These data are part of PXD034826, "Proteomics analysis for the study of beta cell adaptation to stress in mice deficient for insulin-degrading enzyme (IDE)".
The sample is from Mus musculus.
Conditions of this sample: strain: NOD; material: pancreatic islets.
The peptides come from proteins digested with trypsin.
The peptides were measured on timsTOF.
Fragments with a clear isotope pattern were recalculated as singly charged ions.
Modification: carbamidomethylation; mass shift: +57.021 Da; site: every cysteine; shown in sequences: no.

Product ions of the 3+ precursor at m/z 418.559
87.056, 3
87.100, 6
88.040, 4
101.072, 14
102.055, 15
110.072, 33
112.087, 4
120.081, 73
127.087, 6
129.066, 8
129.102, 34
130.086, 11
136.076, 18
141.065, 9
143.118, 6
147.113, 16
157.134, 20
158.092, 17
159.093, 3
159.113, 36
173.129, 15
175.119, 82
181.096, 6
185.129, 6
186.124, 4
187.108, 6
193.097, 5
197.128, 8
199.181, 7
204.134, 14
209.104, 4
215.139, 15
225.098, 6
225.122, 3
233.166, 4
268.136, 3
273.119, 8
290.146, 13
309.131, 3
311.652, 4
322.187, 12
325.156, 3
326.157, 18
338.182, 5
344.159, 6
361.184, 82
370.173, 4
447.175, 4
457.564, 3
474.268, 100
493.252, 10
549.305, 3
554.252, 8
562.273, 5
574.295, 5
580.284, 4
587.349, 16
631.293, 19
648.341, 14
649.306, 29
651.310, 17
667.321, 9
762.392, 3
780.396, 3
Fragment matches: 474.268 (y4), 361.184 (y3), 175.119 (y1), 110.072 (imm(H)), 649.306 (b7-18), 157.134 (a2), 158.092 (y1-17), 587.349 (y5), 290.146 (y2), 322.187 (b3), 493.252 (b5), 667.321 (b7), 273.119 (y2-17), 185.129 (b2), 344.159 (y3-17), 181.096 (y3^2), 562.273 (b6-18), 209.104 (int AH), 580.284 (b6), 112.087 (imm(R-17)), 88.040 (imm(D)), 87.056 (imm(N)), 762.392 (b8-18), 309.131 (int HGN), 325.156 (b7-18^2), 780.396 (b8)
Candidate peptides:
1. IAHGNSSIIADR | almost certain
Modified residues: none | Calculated monoisotopic mass: 1252.6524 Da | Explained intensity: 52% | Bond coverage: 9 of 11 | Neutral mass: 1252.655 Da | Order not shown by the fragments: I1-A2, G4-N5